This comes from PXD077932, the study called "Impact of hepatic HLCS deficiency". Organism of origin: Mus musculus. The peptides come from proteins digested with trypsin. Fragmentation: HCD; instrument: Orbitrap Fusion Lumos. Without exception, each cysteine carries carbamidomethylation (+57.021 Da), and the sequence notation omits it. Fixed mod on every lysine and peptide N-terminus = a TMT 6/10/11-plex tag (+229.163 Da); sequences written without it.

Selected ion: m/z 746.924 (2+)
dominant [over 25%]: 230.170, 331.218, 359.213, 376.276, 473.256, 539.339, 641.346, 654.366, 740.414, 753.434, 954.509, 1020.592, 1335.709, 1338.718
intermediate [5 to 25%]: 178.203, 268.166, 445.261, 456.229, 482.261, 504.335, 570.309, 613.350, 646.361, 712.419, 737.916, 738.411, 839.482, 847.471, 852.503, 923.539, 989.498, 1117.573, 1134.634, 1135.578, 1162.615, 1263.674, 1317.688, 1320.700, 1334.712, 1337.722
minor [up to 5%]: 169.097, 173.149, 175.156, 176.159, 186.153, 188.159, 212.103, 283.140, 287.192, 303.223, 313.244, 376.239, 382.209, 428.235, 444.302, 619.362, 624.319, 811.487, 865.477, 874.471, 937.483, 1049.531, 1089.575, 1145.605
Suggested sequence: ENPAVVDYK, probability 99%
Modified residues: only the fixed ones; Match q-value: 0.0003; Protein: Complement component C6 (C6, E9Q6D8); Position in protein: 478-486; Observed mass: 1491.833 Da; Stretches of unproven order: none
Annotated peaks: 169.10: internal-PA | 212.10: internal-NP | 230.17: tag ion | 268.17: internal-PAV | 283.14: internal-NPA | 331.22: a1 | 359.21: b1 | 376.28: y1 | 382.21: internal-NPAV | 445.26: a2 | 456.23: b2-17 | 473.26: b2 | 482.26: internal-PAVVD | 539.34: y2 | 570.31: b3 | 613.35: a4 | 624.32: b4-17 | 641.35: b4 | 654.37: y3 | 712.42: a5 | 737.92: p-18^2 | 738.41: p-17^2 | 740.41: b5 | 753.43: y4 | 811.49: a6 | 839.48: b6 | 852.50: y5 | 923.54: y6 | 937.48: b7-17 | 954.51: b7 | 1020.59: y7 | 1089.58: a8 | 1117.57: b8 | 1134.63: y8